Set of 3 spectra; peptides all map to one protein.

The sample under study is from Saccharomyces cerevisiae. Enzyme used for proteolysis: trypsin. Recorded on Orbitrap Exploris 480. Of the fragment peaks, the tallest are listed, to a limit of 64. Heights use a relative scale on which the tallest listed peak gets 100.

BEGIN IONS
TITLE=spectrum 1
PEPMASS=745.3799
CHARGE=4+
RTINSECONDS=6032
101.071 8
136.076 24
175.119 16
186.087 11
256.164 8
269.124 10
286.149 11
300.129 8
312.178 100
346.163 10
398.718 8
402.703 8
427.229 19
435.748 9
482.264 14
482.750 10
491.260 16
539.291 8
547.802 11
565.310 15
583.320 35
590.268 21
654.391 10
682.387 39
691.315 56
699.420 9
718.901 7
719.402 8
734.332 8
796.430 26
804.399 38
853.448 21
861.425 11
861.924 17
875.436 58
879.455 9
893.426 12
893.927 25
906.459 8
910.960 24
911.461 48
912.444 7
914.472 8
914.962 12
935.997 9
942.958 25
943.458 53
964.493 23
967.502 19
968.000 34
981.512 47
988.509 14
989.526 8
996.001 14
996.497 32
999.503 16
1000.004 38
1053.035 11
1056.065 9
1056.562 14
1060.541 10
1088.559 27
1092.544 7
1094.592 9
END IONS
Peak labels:
  175.12 y1
  312.18 y2
  590.27 y4
  691.32 y5
  346.16 y5++
  804.40 y6
  402.70 y6++
  875.44 y7
  893.43 y14++
  942.96 y15++
  999.50 y16++
  286.15 b2
  583.32 b5
  682.39 b6
  796.43 b7
  398.72 b7++
  853.45 b8
  427.23 b8++
  981.51 b9
  491.26 b9++
  1094.59 b10
  547.80 b10++
  718.90 b13++
  914.47 b16++
  996.00 b17++
  861.43 y14-CH4SO++
  910.96 y15-CH4SO++
  967.50 y16-CH4SO++
  269.12 b2-NH3
  565.31 b5-H2O
  964.49 b9-NH3
  482.75 b9-NH3++
  539.29 b10-NH3++
  654.39 a6
  186.09 internal GQ
  300.13 internal NGQ
  101.07 Q immonium
  136.08 Y immonium
  719.40 b13++ isotope
  861.92 y14-CH4SO++ isotope
  893.93 y14++ isotope
  911.46 y15-CH4SO++ isotope
  943.46 y15++ isotope
  968.00 y16-CH4SO++ isotope
  996.50 b17++ isotope
  1000.00 y16++ isotope
Hits:
#1 ERPVTVNGQIVSRPM[Oxidation]M[Oxidation]YLALTYDHR | high

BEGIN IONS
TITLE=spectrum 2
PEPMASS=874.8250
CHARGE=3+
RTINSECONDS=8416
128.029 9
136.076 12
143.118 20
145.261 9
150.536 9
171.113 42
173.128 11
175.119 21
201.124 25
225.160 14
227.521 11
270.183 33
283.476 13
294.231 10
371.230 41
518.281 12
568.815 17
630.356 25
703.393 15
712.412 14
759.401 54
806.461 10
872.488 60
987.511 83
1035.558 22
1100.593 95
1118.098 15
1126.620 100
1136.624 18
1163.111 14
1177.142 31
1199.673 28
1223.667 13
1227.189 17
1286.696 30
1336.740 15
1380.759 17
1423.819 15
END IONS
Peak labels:
  175.12 y1
  630.36 y5
  759.40 y6
  872.49 y7
  987.51 y8
  1100.59 y9
  1199.67 y10
  1286.70 y11
  1126.62 y20++
  1177.14 y21++
  171.11 b2
  270.18 b3
  371.23 b4
  568.82 b11++
  1223.67 b12
  1336.74 b13
  712.41 b14++
  1118.10 y20-NH3++
  703.39 b14-H2O++
  143.12 a2
  173.13 internal VT-CO
  201.12 internal VT
Hits:
#1 GLVTPVVRNAESLSVLDIENEIVR | fairly high

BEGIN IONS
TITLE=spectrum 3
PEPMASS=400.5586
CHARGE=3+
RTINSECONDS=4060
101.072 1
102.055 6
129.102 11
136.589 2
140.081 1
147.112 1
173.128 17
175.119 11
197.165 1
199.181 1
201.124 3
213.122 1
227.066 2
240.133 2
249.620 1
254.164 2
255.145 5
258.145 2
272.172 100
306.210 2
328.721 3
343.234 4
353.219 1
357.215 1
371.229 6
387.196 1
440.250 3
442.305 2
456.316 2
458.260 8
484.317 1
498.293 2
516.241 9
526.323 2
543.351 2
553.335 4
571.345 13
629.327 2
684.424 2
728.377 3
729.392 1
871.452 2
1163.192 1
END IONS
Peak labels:
  175.12 y1
  272.17 y2
  136.59 y2++
  387.20 y3
  516.24 y4
  629.33 y5
  871.45 y7
  201.12 b2
  458.26 b4
  571.35 b5
  684.42 b6
  254.16 y2-H2O
  255.15 y2-NH3
  249.62 y4-H2O++
  440.25 b4-H2O
  553.34 b5-H2O
  173.13 a2
  543.35 a5
  240.13 internal KE-H2O
  258.15 internal KE
  353.22 internal KEL-H2O
  357.22 internal VKE
  371.23 internal KEL
  102.06 E immonium
Hits:
#1 TVKELIEDPR | high

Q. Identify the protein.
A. Dihydrolipoyllysine-residue succinyltransferase component of 2-oxoglutarate dehydrogenase complex, mitochondrial (KGD2, P19262).

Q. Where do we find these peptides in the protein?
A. GLVTPVVRNAESLSVLDIENEIVR (337-360), ERPVTVNGQIVSRPMMYLALTYDHR (412-436), TVKELIEDPR (449-458).

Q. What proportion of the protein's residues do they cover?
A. The protein has 463 residues and they cover 59 of them (13%).